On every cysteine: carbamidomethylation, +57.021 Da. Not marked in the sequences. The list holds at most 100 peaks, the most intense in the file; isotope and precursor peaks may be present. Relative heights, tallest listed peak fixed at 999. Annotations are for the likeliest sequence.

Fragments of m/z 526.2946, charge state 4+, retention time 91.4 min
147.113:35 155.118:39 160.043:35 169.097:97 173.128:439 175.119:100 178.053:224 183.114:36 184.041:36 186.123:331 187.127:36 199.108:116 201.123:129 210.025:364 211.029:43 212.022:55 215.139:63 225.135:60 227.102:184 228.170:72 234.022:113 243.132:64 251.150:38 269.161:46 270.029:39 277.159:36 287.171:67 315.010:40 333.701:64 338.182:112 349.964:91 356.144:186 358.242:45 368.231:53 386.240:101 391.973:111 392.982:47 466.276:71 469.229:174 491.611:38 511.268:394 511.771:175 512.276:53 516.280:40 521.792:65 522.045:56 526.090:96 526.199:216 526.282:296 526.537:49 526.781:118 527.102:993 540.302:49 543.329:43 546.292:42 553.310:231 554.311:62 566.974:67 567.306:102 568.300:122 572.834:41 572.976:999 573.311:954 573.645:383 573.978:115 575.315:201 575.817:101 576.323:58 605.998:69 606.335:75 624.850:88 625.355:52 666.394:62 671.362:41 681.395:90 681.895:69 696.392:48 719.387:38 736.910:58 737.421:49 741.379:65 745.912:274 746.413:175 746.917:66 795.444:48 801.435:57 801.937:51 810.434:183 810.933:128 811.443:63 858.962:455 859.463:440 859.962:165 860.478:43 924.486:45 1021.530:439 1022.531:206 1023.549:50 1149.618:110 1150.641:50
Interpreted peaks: b2-NH3 = 169.10 | int TV-CO = 173.13 | y1 = 175.12 | int TV-H2O = 183.11 | b2 = 186.12 | b2 isotope = 187.13 | int PE-CO = 199.11 | int TV = 201.12 | int EL-CO = 215.14 | int PE = 227.10 | int VK = 228.17 | int EL = 243.13 | b3-H2O = 269.16 | y4++ = 277.16 | b3 = 287.17 | y5++ = 333.70 | y2 = 338.18 | int PEE = 356.14 | a4 = 358.24 | b4-H2O = 368.23 | b4 = 386.24 | y3 = 466.28 | int PEEL = 469.23 | y8++ = 511.27 | y8++ isotope = 511.77 | y8++ 2nd isotope = 512.28 | precursor-H2O++++ = 521.79 | precursor-H2O++++ isotope = 522.05 | b15+++ = 546.29 | y4 = 553.31 | y4 isotope = 554.31 | int PEELV = 568.30 | y14+++ = 572.98 | y14+++ isotope = 573.31 | y14+++ 2nd isotope = 573.65 | y14+++ 3rd isotope = 573.98 | y9++ = 575.32 | y9++ isotope = 575.82 | y9++ 2nd isotope = 576.32 | y15+++ = 606.00 | y15+++ isotope = 606.34 | y10++ = 624.85 | y10++ isotope = 625.36 | y5 = 666.39 | y11++ = 681.40 | y11++ isotope = 681.90 | int PEELVK = 696.39 | y12-H2O++ = 736.91 | b7 = 741.38 | y12++ = 745.91 | y12++ isotope = 746.41 | y12++ 2nd isotope = 746.92 | y6 = 795.44 | y13-H2O++ = 801.44 | y13-H2O++ isotope = 801.94 | y13++ = 810.43 | y13++ isotope = 810.93 | y14++ = 858.96 | y14++ isotope = 859.46 | y14++ 2nd isotope = 859.96 | y7 = 924.49 | y8 = 1021.53 | y8 isotope = 1022.53 | y9 = 1149.62
First choice: GKTVPEELVKPEELSKYR
Match confidence: 99%
Elemental formula: C94H156N24O30
Mass error: +3.5 ppm
Intensity explained: 73%
Backbone bonds with an ion: 16 of 17
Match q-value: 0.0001
Neutral mass: 2101.149 Da

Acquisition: Species in the dataset: Homo sapiens and Mus musculus. The peptides result from digestion with trypsin. The peptides were measured on Q Exactive.